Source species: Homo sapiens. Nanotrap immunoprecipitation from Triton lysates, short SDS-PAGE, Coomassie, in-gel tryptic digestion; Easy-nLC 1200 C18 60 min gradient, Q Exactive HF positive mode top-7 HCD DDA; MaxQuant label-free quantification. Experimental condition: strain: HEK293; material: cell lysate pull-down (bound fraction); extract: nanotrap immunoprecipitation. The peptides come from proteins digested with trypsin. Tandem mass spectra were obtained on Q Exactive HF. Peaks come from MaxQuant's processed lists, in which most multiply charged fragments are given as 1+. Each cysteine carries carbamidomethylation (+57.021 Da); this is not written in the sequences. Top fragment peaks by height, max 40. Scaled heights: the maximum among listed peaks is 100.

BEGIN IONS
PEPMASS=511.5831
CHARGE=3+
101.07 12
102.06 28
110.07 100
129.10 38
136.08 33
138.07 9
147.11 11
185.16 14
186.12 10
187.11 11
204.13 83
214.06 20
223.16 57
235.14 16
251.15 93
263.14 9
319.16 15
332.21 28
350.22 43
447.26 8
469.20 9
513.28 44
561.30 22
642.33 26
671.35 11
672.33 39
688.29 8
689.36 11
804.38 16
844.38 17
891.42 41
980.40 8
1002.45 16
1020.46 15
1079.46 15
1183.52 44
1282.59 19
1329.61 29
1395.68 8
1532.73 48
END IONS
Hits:
1. HLVYESDQNKDGK	firm, 99%
Modifications: none
Calculated monoisotopic mass: 1531.7267 Da
Mass error: +0.5 ppm
Bonds covered: 12 of 12
Peak assignments: 147.11 (y1), 204.13 (y2), 319.16 (y3), 447.26 (y4), 561.30 (y5), 689.36 (y6), 804.38 (y7), 891.42 (y8), 1020.46 (y9), 1183.52 (y10), 1282.59 (y11), 1395.68 (y12), 251.15 (b2), 350.22 (b3), 513.28 (b4), 642.33 (b5), 844.38 (b7), 1329.61 (b11), 129.10 (y1-H2O), 186.12 (y2-H2O), 187.11 (y2-NH3), 671.35 (y6-H2O), 672.33 (y6-NH3), 1002.45 (y9-H2O), 332.21 (b3-H2O), 223.16 (a2), 1532.73 (parent), 235.14 (int. VY-CO), 263.14 (int. VY), 101.07 (imm(Q)), 102.06 (imm(E)), 110.07 (imm(H)), 136.08 (imm(Y))